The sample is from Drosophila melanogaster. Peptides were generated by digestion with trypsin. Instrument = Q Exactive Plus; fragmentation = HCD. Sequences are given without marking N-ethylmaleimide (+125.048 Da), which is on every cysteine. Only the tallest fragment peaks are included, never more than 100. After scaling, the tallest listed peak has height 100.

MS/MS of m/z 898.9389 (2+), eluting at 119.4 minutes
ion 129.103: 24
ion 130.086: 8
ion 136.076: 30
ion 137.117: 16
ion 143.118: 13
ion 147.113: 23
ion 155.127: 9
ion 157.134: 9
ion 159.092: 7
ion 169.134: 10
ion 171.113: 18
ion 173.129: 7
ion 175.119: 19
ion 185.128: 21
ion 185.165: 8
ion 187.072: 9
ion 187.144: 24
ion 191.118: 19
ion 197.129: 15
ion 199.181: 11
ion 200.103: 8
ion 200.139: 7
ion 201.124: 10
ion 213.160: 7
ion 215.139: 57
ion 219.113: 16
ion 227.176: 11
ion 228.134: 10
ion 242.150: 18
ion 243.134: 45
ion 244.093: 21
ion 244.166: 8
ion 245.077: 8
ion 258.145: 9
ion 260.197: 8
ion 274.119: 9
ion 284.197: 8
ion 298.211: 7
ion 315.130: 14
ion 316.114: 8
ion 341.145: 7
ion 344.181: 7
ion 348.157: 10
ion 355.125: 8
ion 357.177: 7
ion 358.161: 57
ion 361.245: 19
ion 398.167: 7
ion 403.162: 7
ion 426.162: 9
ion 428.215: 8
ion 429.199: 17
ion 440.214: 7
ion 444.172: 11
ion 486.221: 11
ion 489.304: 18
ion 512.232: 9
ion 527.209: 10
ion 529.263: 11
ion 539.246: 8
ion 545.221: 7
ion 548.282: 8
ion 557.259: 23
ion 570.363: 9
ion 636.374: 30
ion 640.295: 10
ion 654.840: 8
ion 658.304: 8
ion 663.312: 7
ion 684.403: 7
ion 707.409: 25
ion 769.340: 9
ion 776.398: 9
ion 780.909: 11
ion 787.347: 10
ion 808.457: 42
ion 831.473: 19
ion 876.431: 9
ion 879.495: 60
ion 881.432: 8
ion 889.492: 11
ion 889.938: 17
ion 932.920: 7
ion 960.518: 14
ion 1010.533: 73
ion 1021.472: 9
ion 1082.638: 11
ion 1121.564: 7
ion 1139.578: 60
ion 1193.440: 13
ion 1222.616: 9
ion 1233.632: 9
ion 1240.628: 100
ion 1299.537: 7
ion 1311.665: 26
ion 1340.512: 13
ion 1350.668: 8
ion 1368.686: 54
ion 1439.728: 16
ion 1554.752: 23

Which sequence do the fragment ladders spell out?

Precursor m/z = 898.9389, charge = 2+, neutral mass = 1795.863 Da.

For the y series, read from the C-terminus and start from water plus a proton (19.018):
y1 147.113: +128.095 = K
y2 260.197: +113.084 = L/I
y3 361.245: +101.048 = T
y4 489.304: +128.059 = Q
y5 636.374: +147.070 = F
y6 707.409: +71.035 = A
y7 808.457: +101.048 = T
y8 879.495: +71.038 = A
y9 1010.533: +131.038 = M
y10 1139.578: +129.045 = E
y11 1240.628: +101.050 = T
y12 1311.665: +71.037 = A
y13 1368.686: +57.021 = G
y14 1439.728: +71.042 = A
y15 1554.752: +115.024 = D
Taking the last y ion from MH+ leaves 242.12 = possibly E + L/I, or K + N, or N + Q (order not shown)

b series, read from the N-terminus, starting from a proton (1.007):
b2 243.134: +242.127 = possibly E + L/I, or K + N (order not shown)
b3 358.161: +115.027 = D
b4 429.199: +71.038 = A
b5 486.221: +57.022 = G
b6 557.259: +71.038 = A
b7 658.304: +101.045 = T
b8 787.347: +129.043 = E

Together the steps give <gap 242.127>DAGATEMATAFQTLK, with each open stretch written as its mass. L = Leu or Ile.

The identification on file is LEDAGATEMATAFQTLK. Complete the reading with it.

242.127 = LE (calculated 242.127)
Its calculated mass is 1795.866 Da, and the precursor gives 1795.863.

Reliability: secure
Matched peaks:
* 129.103 = y1-H2O
* 130.086 = y1-NH3
* 147.113 = y1
* 187.072 = internal-DA
* 191.118 = internal-AF-CO
* 200.103 = internal-AGA
* 215.139 = a2
* 219.113 = internal-AF
* 243.134 = b2
* 244.093 = internal-DAG
* 245.077 = internal-ED
* 260.197 = y2
* 315.130 = internal-DAGA
* 316.114 = internal-EDA
* 358.161 = b3
* 361.245 = y3
* 429.199 = b4
* 486.221 = b5
* 489.304 = y4
* 529.263 = a6
* 539.246 = b6-H2O
* 557.259 = b6
* 636.374 = y5
* 640.295 = b7-H2O
* 658.304 = b7
* 707.409 = y6
* 769.340 = b8-H2O
* 787.347 = b8
* 808.457 = y7
* 879.495 = y8
* 889.938 = parent-H2O++
* 1010.533 = y9
* 1121.564 = y10-H2O
* 1139.578 = y10
* 1222.616 = y11-H2O
* 1240.628 = y11
* 1311.665 = y12
* 1350.668 = y13-H2O
* 1368.686 = y13
* 1439.728 = y14
* 1554.752 = y15